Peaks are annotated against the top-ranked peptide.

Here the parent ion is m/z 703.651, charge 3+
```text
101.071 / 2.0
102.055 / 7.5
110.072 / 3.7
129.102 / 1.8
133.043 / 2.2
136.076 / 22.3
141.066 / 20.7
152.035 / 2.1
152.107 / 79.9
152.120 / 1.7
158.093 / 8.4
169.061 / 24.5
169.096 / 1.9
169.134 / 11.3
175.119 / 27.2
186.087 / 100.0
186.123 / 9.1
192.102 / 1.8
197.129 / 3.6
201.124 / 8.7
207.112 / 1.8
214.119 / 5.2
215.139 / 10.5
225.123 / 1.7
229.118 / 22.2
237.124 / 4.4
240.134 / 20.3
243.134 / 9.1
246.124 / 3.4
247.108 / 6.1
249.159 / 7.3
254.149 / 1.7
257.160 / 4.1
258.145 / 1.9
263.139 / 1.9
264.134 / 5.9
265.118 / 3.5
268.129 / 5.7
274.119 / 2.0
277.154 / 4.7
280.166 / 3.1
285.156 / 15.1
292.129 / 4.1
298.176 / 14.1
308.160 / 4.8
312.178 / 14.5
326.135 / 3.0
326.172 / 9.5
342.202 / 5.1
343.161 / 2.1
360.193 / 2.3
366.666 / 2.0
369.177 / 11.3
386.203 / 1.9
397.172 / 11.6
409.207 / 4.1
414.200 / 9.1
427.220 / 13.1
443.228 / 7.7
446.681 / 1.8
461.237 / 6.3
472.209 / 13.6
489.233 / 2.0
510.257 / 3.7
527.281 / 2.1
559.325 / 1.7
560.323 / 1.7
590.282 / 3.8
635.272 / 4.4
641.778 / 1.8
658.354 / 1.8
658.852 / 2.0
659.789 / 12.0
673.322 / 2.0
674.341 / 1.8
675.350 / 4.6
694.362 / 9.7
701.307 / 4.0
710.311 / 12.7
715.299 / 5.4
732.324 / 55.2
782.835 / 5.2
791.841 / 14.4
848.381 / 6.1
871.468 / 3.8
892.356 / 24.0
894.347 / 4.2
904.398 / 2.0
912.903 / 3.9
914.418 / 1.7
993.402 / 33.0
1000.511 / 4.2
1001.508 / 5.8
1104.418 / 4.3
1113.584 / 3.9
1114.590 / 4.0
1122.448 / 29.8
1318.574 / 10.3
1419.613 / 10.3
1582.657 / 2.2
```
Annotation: [(175.12, "y1"), (312.18, "y2"), (472.21, "y3"), (635.27, "y4"), (732.32, "y5"), (366.67, "y5++"), (892.36, "y6"), (446.68, "y6++"), (993.40, "y7"), (1122.45, "y8"), (1318.57, "y9"), (659.79, "y9++"), (1419.61, "y10"), (710.31, "y10++"), (791.84, "y11++"), (848.38, "y12++"), (912.90, "y13++"), (186.09, "b2"), (285.16, "b3"), (414.20, "b4"), (527.28, "b5"), (715.30, "y5-NH3"), (701.31, "y10-H2O++"), (782.84, "y11-H2O++"), (904.40, "y13-NH3++"), (169.06, "b2-NH3"), (268.13, "b3-NH3"), (397.17, "b4-NH3"), (510.26, "b5-NH3"), (673.32, "b6-NH3"), (158.09, "a2"), (257.16, "a3"), (386.20, "a4"), (186.12, "int. NV-CO"), (201.12, "int. VE-CO"), (214.12, "int. NV"), (215.14, "int. EI-CO"), (225.12, "int. EI-H2O"), (229.12, "int. VE"), (237.12, "int. YT-CO"), (243.13, "int. EI"), (247.11, "int. YT-H2O"), (249.16, "int. IY-CO"), (265.12, "int. YT"), (277.15, "int. IY"), (280.17, "int. TK[Crotonyl]-H2O"), (298.18, "int. TK[Crotonyl]"), (308.16, "int. K[Crotonyl]E-H2O"), (326.17, "int. K[Crotonyl]E"), (342.20, "int. VEI"), (343.16, "int. NVE"), (409.21, "int. TK[Crotonyl]E-H2O"), (427.22, "int. TK[Crotonyl]E"), (443.23, "int. YTK[Crotonyl]-H2O"), (461.24, "int. YTK[Crotonyl]"), (590.28, "int. YTK[Crotonyl]E"), (102.06, "imm E"), (110.07, "imm H"), (133.04, "imm C(cam)"), (136.08, "imm Y")]
Likeliest peptide: ANVEIYTK[Crotonyl]ETC[Carbamidomethyl]PYC[Carbamidomethyl]HR
ID confidence: probable
Close rivals: nothing close
Chemical formula: C91H137N25O29S2 | Bond coverage: 14 of 15 | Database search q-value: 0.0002 | Protein match: Glutaredoxin 3 (grxC, P0AC64) | Species: Escherichia coli | Stretches of unproven order: A1-N2

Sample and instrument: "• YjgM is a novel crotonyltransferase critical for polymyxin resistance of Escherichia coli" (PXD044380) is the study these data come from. This sample is of Escherichia coli origin. Sample conditions: material: whole-cell protein; genotype: wild type; extract: crotonyl-lysine peptide enrichment. Digest: trypsin. Note that the data were acquired on Q Exactive with HCD fragmentation.